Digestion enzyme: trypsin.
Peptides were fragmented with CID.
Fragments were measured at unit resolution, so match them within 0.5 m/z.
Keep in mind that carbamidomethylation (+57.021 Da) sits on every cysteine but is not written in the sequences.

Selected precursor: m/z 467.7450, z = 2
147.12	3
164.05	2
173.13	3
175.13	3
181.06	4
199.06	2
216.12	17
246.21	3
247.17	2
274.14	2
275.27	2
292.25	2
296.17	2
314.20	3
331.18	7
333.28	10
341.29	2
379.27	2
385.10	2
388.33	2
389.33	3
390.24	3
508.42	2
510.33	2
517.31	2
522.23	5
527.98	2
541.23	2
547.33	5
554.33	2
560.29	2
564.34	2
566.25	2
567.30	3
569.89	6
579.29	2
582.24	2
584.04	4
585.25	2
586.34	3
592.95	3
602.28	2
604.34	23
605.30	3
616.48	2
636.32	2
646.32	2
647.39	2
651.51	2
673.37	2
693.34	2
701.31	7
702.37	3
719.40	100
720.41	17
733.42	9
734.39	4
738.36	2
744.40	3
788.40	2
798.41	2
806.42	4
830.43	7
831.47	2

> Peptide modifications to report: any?
None.

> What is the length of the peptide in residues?
It contains 9 residues.

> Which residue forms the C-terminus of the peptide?
Lysine [K].

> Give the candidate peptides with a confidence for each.
SQDGTISVK [99%]

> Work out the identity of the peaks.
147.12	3 [y1]
164.05	2 [unassigned]
173.13	3 [unassigned]
175.13	3 [unassigned]
181.06	4 [unassigned]
199.06	2 [b2-NH3]
216.12	17 [b2]
246.21	3 [y2]
247.17	2 [unassigned]
274.14	2 [unassigned]
275.27	2 [unassigned]
292.25	2 [unassigned]
296.17	2 [unassigned]
314.20	3 [b3-NH3]
331.18	7 [b3]
333.28	10 [y3]
341.29	2 [unassigned]
379.27	2 [unassigned]
385.10	2 [unassigned]
388.33	2 [unassigned]
389.33	3 [unassigned]
390.24	3 [unassigned]
508.42	2 [unassigned]
510.33	2 [unassigned]
517.31	2 [unassigned]
522.23	5 [unassigned]
527.98	2 [unassigned]
541.23	2 [unassigned]
547.33	5 [y5]
554.33	2 [unassigned]
560.29	2 [unassigned]
564.34	2 [unassigned]
566.25	2 [unassigned]
567.30	3 [unassigned]
569.89	6 [unassigned]
579.29	2 [unassigned]
582.24	2 [unassigned]
584.04	4 [unassigned]
585.25	2 [unassigned]
586.34	3 [y6-H2O]
592.95	3 [unassigned]
602.28	2 [unassigned]
604.34	23 [y6]
605.30	3 [y6 isotope]
616.48	2 [unassigned]
636.32	2 [unassigned]
646.32	2 [unassigned]
647.39	2 [unassigned]
651.51	2 [unassigned]
673.37	2 [unassigned]
693.34	2 [unassigned]
701.31	7 [y7-H2O]
702.37	3 [unassigned]
719.40	100 [y7]
720.41	17 [y7 isotope]
733.42	9 [unassigned]
734.39	4 [unassigned]
738.36	2 [unassigned]
744.40	3 [unassigned]
788.40	2 [unassigned]
798.41	2 [unassigned]
806.42	4 [unassigned]
830.43	7 [y8-NH3]
831.47	2 [y8-NH3 isotope]

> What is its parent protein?
DUF4097 domain-containing protein (B9G79_08675, A0A1Z3N850, Bdellovibrio bacteriovorus), residues 325 to 333; it is shared, with other genes numbering 2.

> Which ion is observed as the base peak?
The peak at m/z 719.40 is assigned to y7, which represents the last 7 residues (DGTISVK), charge 1+.

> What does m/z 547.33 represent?
For m/z 547.33, the assignment is y5: the last 5 residues (TISVK), charge 1+.